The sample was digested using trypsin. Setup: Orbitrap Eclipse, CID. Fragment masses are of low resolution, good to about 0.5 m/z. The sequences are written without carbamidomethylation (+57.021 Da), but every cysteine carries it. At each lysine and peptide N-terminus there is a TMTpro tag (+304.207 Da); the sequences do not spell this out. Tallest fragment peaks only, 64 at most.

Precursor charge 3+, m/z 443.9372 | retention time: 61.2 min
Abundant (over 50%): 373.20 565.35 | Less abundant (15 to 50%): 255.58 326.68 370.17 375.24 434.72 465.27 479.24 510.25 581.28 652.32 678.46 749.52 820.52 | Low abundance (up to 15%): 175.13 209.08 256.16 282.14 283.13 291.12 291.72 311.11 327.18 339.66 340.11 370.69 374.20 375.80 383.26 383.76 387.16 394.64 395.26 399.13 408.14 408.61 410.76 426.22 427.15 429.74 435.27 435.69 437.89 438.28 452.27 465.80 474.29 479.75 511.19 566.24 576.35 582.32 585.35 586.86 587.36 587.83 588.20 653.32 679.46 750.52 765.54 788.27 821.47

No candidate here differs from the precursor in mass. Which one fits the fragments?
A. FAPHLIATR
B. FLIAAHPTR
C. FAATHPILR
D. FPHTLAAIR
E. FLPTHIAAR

B, FLIAAHPTR. The number of matched b and y ions is 3 for A, 16 for B, 3 for C, 3 for D and 5 for E.

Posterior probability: 99%
Fragment annotation: {"373.20": "y3", "565.35": "b2", "820.52": "b5", "510.25": "y4", "652.32": "y6", "678.46": "b3", "479.24": "b6(2+)", "255.58": "y4(2+)", "581.28": "y5", "375.24": "b4(2+)", "749.52": "b4", "326.68": "y6(2+)", "374.20": "y3 isotope", "821.47": "b5 isotope", "653.32": "y6 isotope", "566.24": "b2 isotope", "452.27": "b1", "679.46": "b3 isotope", "511.19": "y4 isotope", "291.12": "y5(2+)", "582.32": "y5 isotope", "383.26": "y7(2+)", "410.76": "b5(2+)", "175.13": "y1", "765.54": "y7", "750.52": "b4 isotope"}